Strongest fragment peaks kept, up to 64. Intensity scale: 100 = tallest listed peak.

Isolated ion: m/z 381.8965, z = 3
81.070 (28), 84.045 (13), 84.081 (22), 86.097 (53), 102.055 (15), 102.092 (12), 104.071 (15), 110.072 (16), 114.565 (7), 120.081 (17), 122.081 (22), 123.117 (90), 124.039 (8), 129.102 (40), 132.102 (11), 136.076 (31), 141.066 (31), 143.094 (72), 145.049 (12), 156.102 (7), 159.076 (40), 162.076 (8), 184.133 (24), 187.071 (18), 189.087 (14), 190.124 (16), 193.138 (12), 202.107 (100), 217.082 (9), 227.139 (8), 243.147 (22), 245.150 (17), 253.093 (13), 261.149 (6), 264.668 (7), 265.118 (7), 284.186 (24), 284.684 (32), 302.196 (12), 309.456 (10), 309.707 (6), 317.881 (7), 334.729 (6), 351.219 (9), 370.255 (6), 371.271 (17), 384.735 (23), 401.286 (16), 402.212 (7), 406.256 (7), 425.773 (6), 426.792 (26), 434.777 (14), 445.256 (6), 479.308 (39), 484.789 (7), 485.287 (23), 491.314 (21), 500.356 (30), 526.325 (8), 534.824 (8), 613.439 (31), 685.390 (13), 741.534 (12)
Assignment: GESEKLVRLL (confidence 0.99)
PTMs: none
Molecular formula: C50H90N14O16
Intensity explained: 26%
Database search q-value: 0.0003
Explained peaks: 84.045: immonium E-18, 84.081: immonium K-17, 86.097: immonium L/I, 102.055: immonium E, 132.102: y1, 159.076: a2, 187.071: b2, 371.271: y6(2+), 401.286: y3, 479.308: y8(2+), 500.356: y4, 534.824: y9-18(2+), 613.439: y5, 741.534: y6

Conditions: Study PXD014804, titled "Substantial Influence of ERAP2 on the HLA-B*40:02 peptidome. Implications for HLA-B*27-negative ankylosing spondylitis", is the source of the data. Source species: Homo sapiens. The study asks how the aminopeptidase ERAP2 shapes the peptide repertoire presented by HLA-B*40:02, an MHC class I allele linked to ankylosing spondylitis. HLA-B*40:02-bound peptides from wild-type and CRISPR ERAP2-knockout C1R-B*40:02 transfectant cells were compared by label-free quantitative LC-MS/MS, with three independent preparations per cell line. Sample conditions: strain: HMy2.C1R transfected with HLA-B*40:02; material: B lymphoblastoid cells; extract: HLA class I-bound peptides (W6/32 immunoaffinity, acid elution). Measurement was carried out with no protease digestion. MS2 spectra: HCD, acquired on Q Exactive.